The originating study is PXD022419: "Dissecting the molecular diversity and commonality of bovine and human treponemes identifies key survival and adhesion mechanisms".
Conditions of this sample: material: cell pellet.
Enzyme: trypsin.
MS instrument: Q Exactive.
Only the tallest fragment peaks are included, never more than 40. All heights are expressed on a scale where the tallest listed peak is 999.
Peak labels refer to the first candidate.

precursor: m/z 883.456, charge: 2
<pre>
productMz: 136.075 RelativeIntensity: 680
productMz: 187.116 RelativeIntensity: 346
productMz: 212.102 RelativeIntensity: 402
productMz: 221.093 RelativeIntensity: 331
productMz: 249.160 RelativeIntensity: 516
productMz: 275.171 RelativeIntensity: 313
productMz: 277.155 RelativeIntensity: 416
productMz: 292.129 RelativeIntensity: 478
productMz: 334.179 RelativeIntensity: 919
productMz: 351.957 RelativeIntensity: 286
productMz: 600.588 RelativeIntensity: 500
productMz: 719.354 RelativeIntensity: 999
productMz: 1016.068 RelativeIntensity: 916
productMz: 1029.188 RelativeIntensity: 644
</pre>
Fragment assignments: 275.171 (y2), 719.354 (y6), 277.155 (b2), 334.179 (b3), 249.160 (a2), 221.093 (internal YG), 292.129 (internal YGA), 136.075 (Y immonium)
Putative peptide: LYGAVTNQTVSDELQK
Match confidence: probable
Theoretical neutral mass: 1764.8894 Da
Matched intensity: 60%
Bond coverage: 4 of 15
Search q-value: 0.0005
Protein: Large ribosomal subunit protein bL9 (rplI, A0AA87NP64)
Location: 89-104
Precursor neutral mass: 1764.897 Da